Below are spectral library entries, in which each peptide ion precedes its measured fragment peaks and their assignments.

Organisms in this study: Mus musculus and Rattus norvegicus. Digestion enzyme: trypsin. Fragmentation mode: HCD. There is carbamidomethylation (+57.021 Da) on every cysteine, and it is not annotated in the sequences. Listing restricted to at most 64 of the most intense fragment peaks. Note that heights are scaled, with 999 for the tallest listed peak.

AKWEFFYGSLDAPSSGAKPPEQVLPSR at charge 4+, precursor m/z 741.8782
110.072 | 56 / 120.081 | 394 "immonium F" / 129.102 | 730 / 136.075 | 288 "immonium Y" / 157.096 | 98 "int. PS-CO" /
157.133 | 59 / 159.091 | 112 "immonium W" / 167.081 | 52 "int. PS-H2O" / 169.096 | 53 "int. AP" / 173.128 | 73 "int. SL-CO" /
175.118 | 147 "y1" / 185.091 | 124 "int. PS" / 185.128 | 76 / 186.087 | 146 / 187.144 | 65 /
200.139 | 122 "b2" / 201.123 | 123 "int. SL" / 211.530 | 55 / 211.552 | 65 / 215.139 | 86 /
228.133 | 57 "y4-NH3^2" / 243.134 | 84 / 244.165 | 71 / 247.141 | 64 / 254.113 | 53 /
299.171 | 56 / 302.361 | 72 / 302.401 | 74 / 325.185 | 65 / 356.232 | 52 /
359.201 | 157 "y3" / 372.185 | 54 / 400.182 | 87 "int. PSSGA" / 488.272 | 136 / 511.784 | 311 "y9^2" /
517.280 | 324 "y15^3" / 528.275 | 164 "int. PSSGAK" / 619.312 | 58 / 639.858 | 98 "y12^2" / 662.316 | 57 "b5" /
683.387 | 226 "y13^2" / 683.874 | 142 / 702.403 | 366 / 724.346 | 63 / 726.895 | 317 "y14^2" /
727.390 | 341 "y14^2 isotope" / 750.421 | 67 / 766.403 | 56 "y15-H2O^2" / 775.418 | 689 "y15^2" / 806.394 | 53 /
810.932 | 115 "y16^2" / 811.421 | 63 "y7-NH3" / 868.451 | 113 "y17^2" / 925.490 | 87 "y8" / 975.531 | 371 /
1022.560 | 999 "y9" / 1029.473 | 81 "b8" / 1048.568 | 97 / 1098.515 | 63 "b9-H2O" / 1117.491 | 60 /
1138.608 | 84 / 1344.613 | 54 "b11" / 1415.648 | 70 "b12" / 2883.788 | 52
Posterior probability: 99%

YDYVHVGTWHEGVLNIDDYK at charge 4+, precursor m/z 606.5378
101.071 | 36 / 102.055 | 41 "immonium E" / 110.071 | 249 "immonium H" / 119.049 | 56 / 120.081 | 87 /
129.102 | 137 "y1-H2O" / 130.086 | 58 "y1-NH3" / 136.075 | 999 "immonium Y" / 147.044 | 44 / 147.112 | 132 "y1" /
159.090 | 38 "immonium W" / 175.119 | 50 / 185.164 | 81 / 187.108 | 35 / 200.139 | 34 "int. LN-CO" /
209.140 | 31 "int. VH-CO" / 213.159 | 44 / 228.134 | 50 "int. LN" / 233.092 | 69 / 237.134 | 55 "int. VH" /
251.102 | 139 "a2" / 279.097 | 143 "b2" / 302.381 | 39 / 310.175 | 271 "y2" / 400.197 | 44 "int. YVH" /
425.202 | 76 "y3" / 442.157 | 41 "b3" / 482.215 | 33 "b12^3" / 488.237 | 31 / 491.787 | 70 /
515.223 | 66 "int. DYVH" / 518.294 | 43 / 534.258 | 45 / 540.228 | 133 "y4" / 565.779 | 36 /
574.783 | 55 "y10-NH3^2" / 614.293 | 34 / 615.798 | 29 / 628.302 | 46 "y16^3" / 631.377 | 82 /
641.283 | 49 / 653.311 | 71 "y5" / 677.322 | 29 / 678.280 | 37 "b5" / 690.820 | 33 /
722.814 | 86 "b12^2" / 744.464 | 50 / 750.337 | 50 "y6-NH3" / 754.355 | 36 / 758.352 | 53 /
767.353 | 123 "y6" / 772.348 | 73 "b13^2" / 823.889 | 46 "y14^2" / 872.522 | 65 / 873.436 | 42 "y15^2" /
873.926 | 37 "y15^2 isotope" / 880.436 | 67 "y7" / 885.915 | 39 "b15^2" / 901.419 | 29 / 941.956 | 33 "y16^2" /
942.449 | 41 "b16^2" / 1000.582 | 87 / 1036.531 | 66 "y9" / 1165.562 | 37 "y10"
Posterior probability: 99%

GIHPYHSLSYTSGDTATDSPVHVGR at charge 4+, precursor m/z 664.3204
101.071 | 188 / 102.055 | 174 / 104.053 | 155 / 110.071 | 999 "immonium H" / 129.102 | 561 /
136.075 | 647 "immonium Y" / 147.112 | 202 / 154.049 | 332 / 169.133 | 145 / 171.075 | 147 "int. TS-H2O" /
173.127 | 182 "int. SL-CO" / 175.118 | 529 "y1" / 189.087 | 142 "int. TS" / 201.122 | 188 "int. SL" / 204.133 | 147 /
211.737 | 210 / 232.140 | 411 "y2" / 235.074 | 812 / 237.123 | 197 / 290.161 | 396 "b3-H2O" /
308.171 | 611 "b3" / 310.121 | 255 / 331.207 | 325 "y3" / 332.698 | 258 "y6^2" / 338.113 | 178 /
339.175 | 147 / 353.177 | 214 "b6^2" / 361.131 | 158 "int. TSGD" / 376.213 | 456 "y7^2" / 387.685 | 189 "b7-H2O^2" /
396.695 | 304 "b7^2" / 421.155 | 159 / 439.234 | 168 / 453.232 | 171 "b8^2" / 468.267 | 566 "y4" /
484.245 | 174 / 487.744 | 424 "b9-H2O^2" / 496.750 | 347 "b9^2" / 569.274 | 249 "b10-H2O^2" / 570.288 | 184 "y11^2" /
619.798 | 157 "b11-H2O^2" / 628.806 | 191 "b11^2" / 630.305 | 176 / 632.293 | 232 / 654.813 | 214 /
655.297 | 357 / 697.289 | 183 / 699.832 | 278 "y14^2" / 721.333 | 642 / 750.399 | 577 /
751.418 | 700 "y7" / 820.405 | 355 / 827.491 | 166 / 866.446 | 543 "y8" / 874.449 | 145 /
875.440 | 250 / 876.461 | 277 / 891.458 | 147 / 907.436 | 557 / 967.493 | 599 "y9" /
988.538 | 153 / 989.546 | 186 / 1038.515 | 201 / 1093.514 | 758
Posterior probability: 99%

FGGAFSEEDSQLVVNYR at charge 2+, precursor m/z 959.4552
110.071 | 666 / 120.081 | 784 "immonium F" / 126.055 | 238 / 129.102 | 552 / 130.032 | 209 /
133.043 | 388 / 138.055 | 319 / 147.058 | 326 / 157.097 | 631 / 167.081 | 217 /
169.133 | 814 / 175.119 | 611 "y1" / 185.092 | 617 / 197.128 | 692 / 204.086 | 439 /
227.102 | 204 / 254.113 | 217 / 262.118 | 776 "b3" / 284.123 | 276 / 288.134 | 211 /
302.385 | 297 / 305.160 | 736 "a4" / 313.187 | 242 / 333.154 | 619 "b4" / 338.179 | 372 "y2" /
413.164 | 349 / 435.202 | 322 "y3-NH3" / 452.224 | 999 "y3" / 476.279 | 236 / 535.285 | 327 /
551.292 | 961 "y4" / 555.797 | 346 / 568.392 | 241 / 577.326 | 250 / 596.385 | 585 /
604.305 | 202 / 650.361 | 637 "y5" / 663.776 | 298 / 763.448 | 398 "y6" / 812.712 | 219 /
813.044 | 352 / 813.382 | 251 / 891.500 | 202 "y7" / 909.441 | 286 / 914.380 | 308 /
951.517 | 215 / 978.535 | 506 "y8" / 996.475 | 473 / 1012.489 | 291 / 1093.562 | 627 "y9" /
1097.524 | 547 / 1110.592 | 436 / 1218.571 | 279 / 1222.594 | 578 "y10" / 1228.560 | 510 /
1229.551 | 613 / 1326.547 | 283 / 1327.578 | 227 / 1351.644 | 491 "y11" / 1424.687 | 696 /
1425.684 | 966 / 1438.676 | 767 "y12" / 1585.747 | 234 "y13" / 1586.734 | 270 "y13 isotope"
Posterior probability: 99%

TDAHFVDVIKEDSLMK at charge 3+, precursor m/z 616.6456
101.071 | 185 / 102.055 | 158 "immonium E" / 104.053 | 199 "immonium M" / 110.071 | 403 "immonium H" / 120.081 | 676 "immonium F" /
129.102 | 999 "y1-H2O" / 130.086 | 337 "y1-NH3" / 136.076 | 334 / 147.113 | 553 "y1" / 157.133 | 102 /
173.129 | 148 / 175.119 | 291 / 187.107 | 137 / 201.123 | 145 / 209.104 | 143 /
215.139 | 404 / 217.081 | 244 "b2" / 218.096 | 210 / 242.149 | 102 / 243.132 | 189 /
246.090 | 334 / 246.154 | 139 / 278.153 | 181 "y2" / 285.158 | 178 / 285.656 | 124 /
345.159 | 189 / 368.156 | 108 / 425.177 | 132 "b4" / 425.719 | 125 "y7^2" / 444.774 | 183 /
472.250 | 118 / 475.244 | 312 / 478.269 | 106 "y4" / 481.241 | 113 / 521.275 | 115 /
544.953 | 119 / 569.304 | 781 / 611.351 | 136 / 652.388 | 295 / 671.415 | 193 /
671.731 | 214 / 678.311 | 112 / 682.386 | 313 / 704.327 | 103 "y6-H2O" / 708.407 | 319 /
712.378 | 164 "y12^2" / 714.409 | 376 / 722.337 | 324 "y6" / 751.421 | 214 / 751.744 | 159 /
757.423 | 312 / 786.338 | 330 "b7" / 787.327 | 146 / 810.442 | 221 / 812.500 | 156 /
850.430 | 377 "y7" / 860.409 | 114 / 885.406 | 348 "b8" / 888.540 | 795 / 929.045 | 103 /
929.555 | 214 / 949.477 | 113 / 998.499 | 177 "b9" / 1019.498 | 108
Posterior probability: 99%

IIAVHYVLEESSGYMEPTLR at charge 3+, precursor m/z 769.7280
101.071 | 104 / 102.055 | 320 "immonium E" / 104.053 | 160 "immonium M" / 110.071 | 162 "immonium H" / 119.049 | 79 /
120.081 | 249 / 129.065 | 112 / 129.102 | 174 / 136.075 | 999 "immonium Y" / 147.113 | 88 /
157.061 | 80 / 159.091 | 154 / 173.128 | 102 / 175.119 | 364 "y1" / 185.165 | 168 "int. VL-CO" /
187.144 | 142 "int. TL-CO" / 193.097 | 111 / 199.180 | 412 "a2" / 201.123 | 76 / 213.159 | 82 "int. VL" /
215.139 | 166 "int. TL" / 227.175 | 192 "b2" / 243.134 | 143 "int. LE" / 258.108 | 104 / 259.092 | 83 "int. EE" /
261.090 | 132 "int. ME" / 267.116 | 91 / 298.213 | 80 "b3" / 302.360 | 195 / 302.403 | 90 /
308.170 | 109 "int. AVH" / 469.277 | 101 "y4-NH3" / 471.232 | 119 "int. AVHY" / 486.302 | 991 "y4" / 534.339 | 137 "b5" /
584.323 | 126 "b10^2" / 615.344 | 582 "y5" / 642.315 | 82 / 675.370 | 84 / 676.358 | 109 /
683.387 | 113 / 697.416 | 280 / 729.380 | 77 / 746.384 | 910 "y6" / 796.469 | 399 "b7" /
812.424 | 90 / 909.448 | 280 "y7" / 909.581 | 132 / 941.467 | 119 / 942.453 | 135 /
966.471 | 518 "y8" / 1007.581 | 148 / 1010.545 | 82 / 1025.552 | 92 / 1038.600 | 223 "b9" /
1053.503 | 360 "y9" / 1096.601 | 127 / 1140.548 | 140 "y10" / 1167.643 | 183 "b10" / 1269.582 | 105 "y11" /
1282.672 | 188 / 1323.658 | 87 / 1326.654 | 123 / 1380.694 | 109
Posterior probability: 99%